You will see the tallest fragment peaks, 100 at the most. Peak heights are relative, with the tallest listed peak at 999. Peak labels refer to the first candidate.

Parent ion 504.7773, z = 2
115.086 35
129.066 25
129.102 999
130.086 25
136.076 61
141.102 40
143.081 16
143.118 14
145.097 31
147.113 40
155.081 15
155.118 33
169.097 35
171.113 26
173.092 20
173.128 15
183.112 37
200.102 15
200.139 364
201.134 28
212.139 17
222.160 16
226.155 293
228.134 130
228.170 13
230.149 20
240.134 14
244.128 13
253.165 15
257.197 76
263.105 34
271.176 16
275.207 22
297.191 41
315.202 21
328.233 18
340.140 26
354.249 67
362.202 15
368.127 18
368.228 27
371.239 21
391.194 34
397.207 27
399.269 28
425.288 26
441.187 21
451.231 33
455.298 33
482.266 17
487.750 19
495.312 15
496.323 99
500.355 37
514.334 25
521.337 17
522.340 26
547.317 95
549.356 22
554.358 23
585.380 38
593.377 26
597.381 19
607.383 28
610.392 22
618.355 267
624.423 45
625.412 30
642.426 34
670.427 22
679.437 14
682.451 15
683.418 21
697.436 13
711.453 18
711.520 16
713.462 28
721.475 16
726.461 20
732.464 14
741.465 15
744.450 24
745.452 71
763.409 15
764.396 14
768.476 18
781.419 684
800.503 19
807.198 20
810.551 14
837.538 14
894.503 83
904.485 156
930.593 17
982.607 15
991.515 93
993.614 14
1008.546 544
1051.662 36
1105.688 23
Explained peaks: y1 at 147.113; y3 at 362.202; y5 at 547.317; y6 at 618.355; y7 at 781.419; y8 at 894.503; b2 at 228.134; b3 at 391.194; y1-H2O at 129.102; y1-NH3 at 130.086; y2-H2O at 230.149; y7-H2O at 763.409; y7-NH3 at 764.396; a2 at 200.139; precursor at 1008.546; Y immonium at 136.076
Proposed peptide: NLYAGKNTK
Estimated confidence: confident
Formula: C44H73N13O14
Share of listed intensity explained: 57%
Bonds covered: 6 of 8
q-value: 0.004
Protein match: Claspin (CLSPN, Q9HAW4)
Location: 91-99
Organism: Homo sapiens
Neutral mass: 1007.540 Da
Residues whose order the peaks leave open: G5-K6, N7-T8

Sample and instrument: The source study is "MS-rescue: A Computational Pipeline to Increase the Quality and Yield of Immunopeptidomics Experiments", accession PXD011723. The material is from Homo sapiens. Take into account that no protease digestion was applied to these peptides. The measurements were made on Orbitrap Fusion Lumos.